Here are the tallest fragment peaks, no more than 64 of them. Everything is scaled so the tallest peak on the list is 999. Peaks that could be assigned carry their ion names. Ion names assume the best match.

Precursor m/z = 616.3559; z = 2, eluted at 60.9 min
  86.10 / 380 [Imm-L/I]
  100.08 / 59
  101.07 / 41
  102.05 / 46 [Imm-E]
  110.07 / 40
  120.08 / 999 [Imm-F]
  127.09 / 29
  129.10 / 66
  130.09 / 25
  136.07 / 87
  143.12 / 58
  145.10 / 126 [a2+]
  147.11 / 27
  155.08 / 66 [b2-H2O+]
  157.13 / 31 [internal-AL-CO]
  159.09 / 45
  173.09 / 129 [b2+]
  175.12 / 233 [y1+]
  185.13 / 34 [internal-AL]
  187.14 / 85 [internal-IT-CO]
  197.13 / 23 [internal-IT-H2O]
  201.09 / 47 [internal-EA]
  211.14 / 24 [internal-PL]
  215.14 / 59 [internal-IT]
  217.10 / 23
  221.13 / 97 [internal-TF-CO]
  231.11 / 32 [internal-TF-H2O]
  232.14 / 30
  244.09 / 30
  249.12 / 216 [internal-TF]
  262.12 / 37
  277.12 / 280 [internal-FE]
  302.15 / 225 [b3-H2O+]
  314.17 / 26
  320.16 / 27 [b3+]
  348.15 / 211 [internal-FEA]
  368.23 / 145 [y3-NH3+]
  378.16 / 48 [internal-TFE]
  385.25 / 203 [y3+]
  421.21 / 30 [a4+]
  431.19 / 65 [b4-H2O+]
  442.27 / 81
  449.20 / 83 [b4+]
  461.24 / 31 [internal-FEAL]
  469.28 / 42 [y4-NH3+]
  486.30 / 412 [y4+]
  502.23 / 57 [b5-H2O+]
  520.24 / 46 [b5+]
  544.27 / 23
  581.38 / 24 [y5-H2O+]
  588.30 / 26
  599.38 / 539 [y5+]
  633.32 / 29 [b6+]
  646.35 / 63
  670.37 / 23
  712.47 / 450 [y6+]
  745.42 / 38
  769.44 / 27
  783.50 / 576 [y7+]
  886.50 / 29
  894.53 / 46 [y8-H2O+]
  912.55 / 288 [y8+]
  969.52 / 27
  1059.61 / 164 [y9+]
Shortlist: {"ATFEALITPLR": "99%"}
Mods: none
Chemical formula: C57H94N14O16
Calculated monoisotopic mass: 1230.6972 Da
Share of listed intensity explained: 87%
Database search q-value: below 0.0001
Protein: Biotin carboxylase (ACC2, B7GEB5)
Position in protein: 893-903
Organism: Phaeodactylum tricornutum
Measured neutral mass: 1230.697 Da
Stretches of unproven order: A1-T2, P9-L10

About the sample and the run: The sample derives from Phaeodactylum tricornutum. The study follows the in vivo localisation of fluorescently tagged iron starvation induced proteins in the diatom Phaeodactylum tricornutum under different iron sources and iron status. A global proteomic analysis compared iron-deficient cells with iron-deficient cells exposed to the siderophore-analogue gallium-desferrichrome (Ga(III)-DFCH) to identify cellular responses to siderophores. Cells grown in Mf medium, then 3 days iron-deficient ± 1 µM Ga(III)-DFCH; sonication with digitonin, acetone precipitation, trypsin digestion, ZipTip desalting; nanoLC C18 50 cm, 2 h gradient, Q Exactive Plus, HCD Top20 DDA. Enzyme used for proteolysis: trypsin. Spectra were acquired on Q Exactive Plus.